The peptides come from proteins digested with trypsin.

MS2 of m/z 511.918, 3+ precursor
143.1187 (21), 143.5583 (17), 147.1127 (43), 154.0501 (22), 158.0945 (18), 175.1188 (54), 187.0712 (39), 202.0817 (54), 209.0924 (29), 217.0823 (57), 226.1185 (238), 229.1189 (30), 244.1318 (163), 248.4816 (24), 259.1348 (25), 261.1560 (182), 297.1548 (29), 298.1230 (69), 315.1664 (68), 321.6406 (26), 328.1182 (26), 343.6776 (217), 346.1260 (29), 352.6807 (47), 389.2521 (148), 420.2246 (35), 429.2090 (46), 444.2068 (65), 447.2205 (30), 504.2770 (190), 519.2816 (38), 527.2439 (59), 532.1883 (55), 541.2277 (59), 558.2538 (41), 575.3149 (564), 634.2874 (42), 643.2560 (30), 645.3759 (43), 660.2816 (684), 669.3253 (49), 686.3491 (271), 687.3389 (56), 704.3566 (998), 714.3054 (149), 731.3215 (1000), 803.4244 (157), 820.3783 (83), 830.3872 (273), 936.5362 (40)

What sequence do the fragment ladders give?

The precursor ion at m/z 511.918 carries charge 3+, so its neutral mass is 1532.732 Da.

y series, C-terminal residue first, counted from water plus a proton (19.018):
y1 147.1127: +128.0949 = K
y2 261.1560: +114.0433 = N
y3 389.2521: +128.0961 = K
y4 504.2770: +115.0249 = D
y5 575.3149: +71.0379 = A
y6 704.3566: +129.0417 = E
y7 803.4244: +99.0678 = V
Whole peptide (MH+) minus the last y ion: 730.32 = unidentified residues

b ladder, starting at 1.007 for a proton, read from the N-terminus:
b 315.1664: +314.1591 = a gap, perhaps K + W
b 444.2068: +129.0404 = E
b 660.2816: +216.0748 = a gap, perhaps C + L/I, or D + T, or E + S
b 731.3215: +71.0399 = A
b 830.3872: +99.0657 = V

Sequence with mass gaps: {314.1591}E{216.0748}AVEADKNK.

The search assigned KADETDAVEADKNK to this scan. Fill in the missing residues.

KAD accounts for the 314.1591 gap (calc. 314.159).
TD accounts for the 216.0748 gap (calc. 216.075).
Calculated mass 1532.732 Da; observed 1532.732 Da.

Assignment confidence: secure, 99%
Labelled peaks: 147.1127 -> y1; 261.1560 -> y2; 389.2521 -> y3; 504.2770 -> y4; 575.3149 -> y5; 704.3566 -> y6; 352.6807 -> y6(2+); 803.4244 -> y7; 315.1664 -> b3; 444.2068 -> b4; 660.2816 -> b6; 731.3215 -> b7; 830.3872 -> b8; 244.1318 -> y2-17; 686.3491 -> y6-18; 343.6776 -> y6-18(2+); 297.1548 -> b3-18; 527.2439 -> b5-18; 643.2560 -> b6-17; 321.6406 -> b6-18(2+); 187.0712 -> int(AD); 217.0823 -> int(TD); 229.1189 -> int(VE); 346.1260 -> int(DET); 429.2090 -> int(ADKN)